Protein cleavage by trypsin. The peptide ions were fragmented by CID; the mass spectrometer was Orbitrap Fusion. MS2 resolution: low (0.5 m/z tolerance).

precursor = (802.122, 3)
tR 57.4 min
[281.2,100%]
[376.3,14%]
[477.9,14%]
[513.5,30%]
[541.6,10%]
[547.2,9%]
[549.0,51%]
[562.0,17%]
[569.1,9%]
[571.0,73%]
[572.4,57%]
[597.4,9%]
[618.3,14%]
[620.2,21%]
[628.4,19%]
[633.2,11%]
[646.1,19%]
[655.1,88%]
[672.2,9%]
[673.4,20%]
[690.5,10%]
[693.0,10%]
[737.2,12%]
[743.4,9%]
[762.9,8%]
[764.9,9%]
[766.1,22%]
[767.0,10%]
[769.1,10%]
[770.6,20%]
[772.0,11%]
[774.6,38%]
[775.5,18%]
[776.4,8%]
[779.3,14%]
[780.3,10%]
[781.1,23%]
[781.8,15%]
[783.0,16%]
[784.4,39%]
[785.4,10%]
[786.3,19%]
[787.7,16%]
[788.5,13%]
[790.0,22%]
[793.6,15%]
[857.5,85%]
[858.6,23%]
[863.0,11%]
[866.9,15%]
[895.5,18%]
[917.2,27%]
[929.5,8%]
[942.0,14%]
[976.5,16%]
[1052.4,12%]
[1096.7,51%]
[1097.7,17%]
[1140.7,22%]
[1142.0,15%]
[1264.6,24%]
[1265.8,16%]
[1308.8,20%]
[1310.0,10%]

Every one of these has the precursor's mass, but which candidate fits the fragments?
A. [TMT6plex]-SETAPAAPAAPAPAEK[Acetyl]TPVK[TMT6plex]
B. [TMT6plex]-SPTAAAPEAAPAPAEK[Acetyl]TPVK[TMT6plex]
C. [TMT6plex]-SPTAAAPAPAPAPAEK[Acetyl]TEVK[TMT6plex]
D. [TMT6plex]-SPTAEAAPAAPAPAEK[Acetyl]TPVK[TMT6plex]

A, sequence [TMT6plex]-SETAPAAPAAPAPAEK[Acetyl]TPVK[TMT6plex]. Matches among the b and y ions: 18 for A, 13 for B, 2 for C and 15 for D.

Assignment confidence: 99%
Peak assignments:
- 376.3: y1
- 547.2: b3
- 549.0: b10 2+
- 571.0: y8 2+
- 572.4: y3
- 597.4: b11 2+
- 618.3: b4
- 633.2: b12 2+
- 655.1: y10 2+
- 673.4: y4
- 690.5: y11 2+
- 774.6: y13 2+
- 857.5: b7
- 858.6: b7 13C
- 866.9: b16 2+
- 917.2: b17 2+
- 929.5: y17 2+
- 1096.7: b10
- 1097.7: b10 13C
- 1140.7: y8
- 1264.6: b12
- 1265.8: b12 13C
- 1308.8: y10
- 1310.0: y10 13C